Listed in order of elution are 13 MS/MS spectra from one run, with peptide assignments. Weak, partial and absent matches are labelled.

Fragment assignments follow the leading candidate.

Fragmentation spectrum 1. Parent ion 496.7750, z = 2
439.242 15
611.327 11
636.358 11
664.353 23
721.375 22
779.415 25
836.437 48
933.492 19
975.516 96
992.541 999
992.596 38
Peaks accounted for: no ion series assigned
Potential peptides: no confident match

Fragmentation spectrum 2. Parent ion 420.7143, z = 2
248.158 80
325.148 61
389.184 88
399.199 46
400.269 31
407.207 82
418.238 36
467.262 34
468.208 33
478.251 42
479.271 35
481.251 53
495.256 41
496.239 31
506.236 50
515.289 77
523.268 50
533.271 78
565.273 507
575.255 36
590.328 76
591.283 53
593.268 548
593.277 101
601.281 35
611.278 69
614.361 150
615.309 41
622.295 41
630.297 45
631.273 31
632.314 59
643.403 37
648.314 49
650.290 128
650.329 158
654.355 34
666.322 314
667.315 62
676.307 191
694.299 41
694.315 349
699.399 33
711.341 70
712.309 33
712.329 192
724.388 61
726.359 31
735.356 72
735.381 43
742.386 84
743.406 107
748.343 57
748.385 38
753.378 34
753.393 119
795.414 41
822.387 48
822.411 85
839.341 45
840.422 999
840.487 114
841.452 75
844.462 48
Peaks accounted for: no ion series assigned
Potential peptides: none found

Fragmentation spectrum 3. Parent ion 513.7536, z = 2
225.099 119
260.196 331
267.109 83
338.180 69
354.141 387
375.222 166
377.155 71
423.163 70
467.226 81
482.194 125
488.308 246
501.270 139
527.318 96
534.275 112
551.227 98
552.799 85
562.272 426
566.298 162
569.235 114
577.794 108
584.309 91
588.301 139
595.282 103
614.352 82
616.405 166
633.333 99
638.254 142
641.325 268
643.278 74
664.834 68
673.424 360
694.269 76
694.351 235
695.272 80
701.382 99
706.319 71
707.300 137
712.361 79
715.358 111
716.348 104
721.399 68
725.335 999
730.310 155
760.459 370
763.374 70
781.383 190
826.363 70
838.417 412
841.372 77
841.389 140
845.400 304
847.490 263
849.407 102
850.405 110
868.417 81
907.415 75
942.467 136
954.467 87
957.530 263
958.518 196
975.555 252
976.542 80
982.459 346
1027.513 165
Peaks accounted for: no ion series assigned
Potential peptides: no confident match
Some peaks fit a peptide that may have been co-isolated: VISHEQSSGKLDLK [z=3] - y2 (260.196), y3 (375.222), y4 (488.308), y5 (616.405), y6 (673.424), b6 (694.351), y7 (760.459), b7 (781.383), y8 (847.490), b8 (868.417)

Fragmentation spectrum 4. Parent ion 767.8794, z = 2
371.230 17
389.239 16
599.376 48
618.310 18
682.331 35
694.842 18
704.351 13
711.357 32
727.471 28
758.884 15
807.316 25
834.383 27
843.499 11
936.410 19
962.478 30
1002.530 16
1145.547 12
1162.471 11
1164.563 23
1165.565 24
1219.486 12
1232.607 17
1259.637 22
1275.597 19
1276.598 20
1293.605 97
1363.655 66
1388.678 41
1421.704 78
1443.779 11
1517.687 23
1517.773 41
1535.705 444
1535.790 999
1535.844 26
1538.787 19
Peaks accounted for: no ion series assigned
Potential peptides: unidentified
Some peaks fit a peptide that may have been co-isolated: LKEC[+57.0215]C[+57.0215]DKPLLEK [z=2] - b3 (371.230), y3 (389.239), y5 (599.376), y6 (727.471), y8 (1002.530)

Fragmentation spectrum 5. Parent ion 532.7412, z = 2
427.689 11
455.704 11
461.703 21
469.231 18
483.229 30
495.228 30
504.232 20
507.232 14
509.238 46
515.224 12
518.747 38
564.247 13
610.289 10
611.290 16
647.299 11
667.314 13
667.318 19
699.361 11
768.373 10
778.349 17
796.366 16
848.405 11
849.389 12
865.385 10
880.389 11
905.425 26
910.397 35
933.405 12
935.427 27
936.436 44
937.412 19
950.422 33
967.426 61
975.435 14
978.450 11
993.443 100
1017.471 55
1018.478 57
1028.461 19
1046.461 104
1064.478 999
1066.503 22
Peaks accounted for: no ion series assigned
Potential peptides: no confident match

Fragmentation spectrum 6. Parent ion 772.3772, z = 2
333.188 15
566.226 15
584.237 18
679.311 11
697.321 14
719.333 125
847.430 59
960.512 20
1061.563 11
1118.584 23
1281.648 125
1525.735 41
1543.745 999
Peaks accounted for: no ion series assigned
Potential peptides: unidentified

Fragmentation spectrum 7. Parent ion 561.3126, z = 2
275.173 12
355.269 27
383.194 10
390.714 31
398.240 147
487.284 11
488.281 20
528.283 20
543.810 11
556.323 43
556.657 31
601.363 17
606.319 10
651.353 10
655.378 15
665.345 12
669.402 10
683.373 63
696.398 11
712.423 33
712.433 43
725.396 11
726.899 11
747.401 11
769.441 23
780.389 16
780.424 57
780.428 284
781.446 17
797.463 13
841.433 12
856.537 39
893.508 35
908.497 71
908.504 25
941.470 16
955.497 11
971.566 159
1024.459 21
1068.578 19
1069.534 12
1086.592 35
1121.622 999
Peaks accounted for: no ion series assigned
Potential peptides: unidentified
Some peaks fit a peptide that may have been co-isolated: KLIIEDDRVLGGVGAK [z=3] - y3 (275.173), b3 (355.269), y6 (488.281), y7 (601.363), b6 (712.423), y9 (856.537), y10 (971.566), y11 (1086.592)

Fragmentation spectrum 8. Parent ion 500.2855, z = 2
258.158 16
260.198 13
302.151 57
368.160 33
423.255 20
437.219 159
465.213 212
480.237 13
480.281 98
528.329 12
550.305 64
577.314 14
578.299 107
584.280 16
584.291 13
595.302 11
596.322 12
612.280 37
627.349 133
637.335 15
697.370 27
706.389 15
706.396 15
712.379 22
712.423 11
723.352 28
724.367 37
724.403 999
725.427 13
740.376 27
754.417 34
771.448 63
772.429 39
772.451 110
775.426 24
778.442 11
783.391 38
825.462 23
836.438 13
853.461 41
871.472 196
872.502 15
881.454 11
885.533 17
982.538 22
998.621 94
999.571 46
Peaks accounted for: no ion series assigned
Potential peptides: unassigned

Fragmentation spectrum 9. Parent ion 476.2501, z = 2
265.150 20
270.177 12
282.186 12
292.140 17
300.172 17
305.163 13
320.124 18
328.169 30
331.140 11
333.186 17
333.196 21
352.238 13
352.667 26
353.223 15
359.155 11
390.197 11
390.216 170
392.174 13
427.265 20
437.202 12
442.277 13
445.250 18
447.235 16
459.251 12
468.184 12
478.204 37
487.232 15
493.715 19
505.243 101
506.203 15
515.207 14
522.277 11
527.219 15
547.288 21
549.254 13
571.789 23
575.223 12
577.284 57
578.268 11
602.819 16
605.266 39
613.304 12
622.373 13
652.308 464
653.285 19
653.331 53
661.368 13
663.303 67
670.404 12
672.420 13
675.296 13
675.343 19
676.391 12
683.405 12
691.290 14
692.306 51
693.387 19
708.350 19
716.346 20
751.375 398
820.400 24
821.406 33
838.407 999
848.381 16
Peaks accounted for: y2 (333.196), y3 (390.216), y4 (505.243), y5 (652.308), y6 (751.375), y7 (838.407), y4-H2O (487.232), y7-H2O (820.400), b3-H2O (282.186), internal FDG (320.124), internal FDGW (506.203)
Potential peptides:
  ISVFDGWK (98%)
Formula: C46H66N10O12
Intensity explained: 68%

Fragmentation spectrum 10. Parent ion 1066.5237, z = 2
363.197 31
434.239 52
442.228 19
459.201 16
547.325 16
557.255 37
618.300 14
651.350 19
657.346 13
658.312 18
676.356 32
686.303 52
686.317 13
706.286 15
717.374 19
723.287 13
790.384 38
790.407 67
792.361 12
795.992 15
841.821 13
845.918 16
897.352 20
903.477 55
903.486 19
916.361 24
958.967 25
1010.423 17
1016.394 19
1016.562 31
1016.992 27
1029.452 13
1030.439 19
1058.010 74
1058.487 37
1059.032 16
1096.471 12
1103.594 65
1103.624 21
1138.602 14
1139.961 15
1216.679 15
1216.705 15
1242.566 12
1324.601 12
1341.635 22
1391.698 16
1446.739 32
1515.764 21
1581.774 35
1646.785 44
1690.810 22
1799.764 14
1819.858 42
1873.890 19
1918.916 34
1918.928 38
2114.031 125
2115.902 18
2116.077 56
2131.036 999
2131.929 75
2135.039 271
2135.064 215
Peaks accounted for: no ion series assigned
Potential peptides: no reliable match

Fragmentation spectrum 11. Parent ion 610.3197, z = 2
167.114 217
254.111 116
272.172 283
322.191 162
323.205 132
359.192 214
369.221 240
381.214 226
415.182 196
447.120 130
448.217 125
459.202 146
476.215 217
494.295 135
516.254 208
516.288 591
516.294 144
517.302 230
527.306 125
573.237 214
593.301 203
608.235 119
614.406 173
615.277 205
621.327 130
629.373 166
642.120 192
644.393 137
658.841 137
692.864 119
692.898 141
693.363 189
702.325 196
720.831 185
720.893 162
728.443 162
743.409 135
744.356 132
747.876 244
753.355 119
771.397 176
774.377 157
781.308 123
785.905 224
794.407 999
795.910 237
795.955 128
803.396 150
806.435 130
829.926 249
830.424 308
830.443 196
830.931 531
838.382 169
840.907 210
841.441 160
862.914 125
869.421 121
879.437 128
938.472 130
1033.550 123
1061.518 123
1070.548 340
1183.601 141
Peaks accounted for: no ion series assigned
Potential peptides: no confident match

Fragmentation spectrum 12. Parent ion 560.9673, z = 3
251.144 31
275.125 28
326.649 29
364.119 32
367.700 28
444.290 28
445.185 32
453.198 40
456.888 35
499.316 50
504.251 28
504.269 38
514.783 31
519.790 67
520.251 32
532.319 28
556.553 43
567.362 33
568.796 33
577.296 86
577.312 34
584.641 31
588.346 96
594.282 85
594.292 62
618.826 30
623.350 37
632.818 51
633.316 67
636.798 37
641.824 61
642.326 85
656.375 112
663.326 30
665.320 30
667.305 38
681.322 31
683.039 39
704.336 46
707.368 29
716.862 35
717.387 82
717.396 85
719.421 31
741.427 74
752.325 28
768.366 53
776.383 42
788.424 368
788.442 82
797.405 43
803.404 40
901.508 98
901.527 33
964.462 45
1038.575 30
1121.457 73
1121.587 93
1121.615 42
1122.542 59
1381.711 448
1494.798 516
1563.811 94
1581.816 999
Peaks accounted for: no ion series assigned
Potential peptides: no peptide assigned

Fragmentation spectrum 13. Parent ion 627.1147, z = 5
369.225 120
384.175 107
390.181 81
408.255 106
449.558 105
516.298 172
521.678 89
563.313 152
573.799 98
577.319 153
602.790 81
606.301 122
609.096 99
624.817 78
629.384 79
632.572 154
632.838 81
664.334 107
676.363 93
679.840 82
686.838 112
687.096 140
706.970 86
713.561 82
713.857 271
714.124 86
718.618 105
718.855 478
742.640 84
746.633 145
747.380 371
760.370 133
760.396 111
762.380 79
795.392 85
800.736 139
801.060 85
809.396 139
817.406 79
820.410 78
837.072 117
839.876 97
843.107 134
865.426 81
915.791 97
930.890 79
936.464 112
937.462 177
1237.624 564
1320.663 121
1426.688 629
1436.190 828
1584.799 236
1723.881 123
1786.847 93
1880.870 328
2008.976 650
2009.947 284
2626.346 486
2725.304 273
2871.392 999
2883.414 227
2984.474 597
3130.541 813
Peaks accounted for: no ion series assigned
Potential peptides: unknown

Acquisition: The sample was taken from Chryseobacterium nematophagum. Recorded for this sample: material: culture supernatant (secreted proteins); time: overnight culture; extract: TCA precipitation. Peptides were generated by digestion with trypsin. Instrument = timsTOF HT.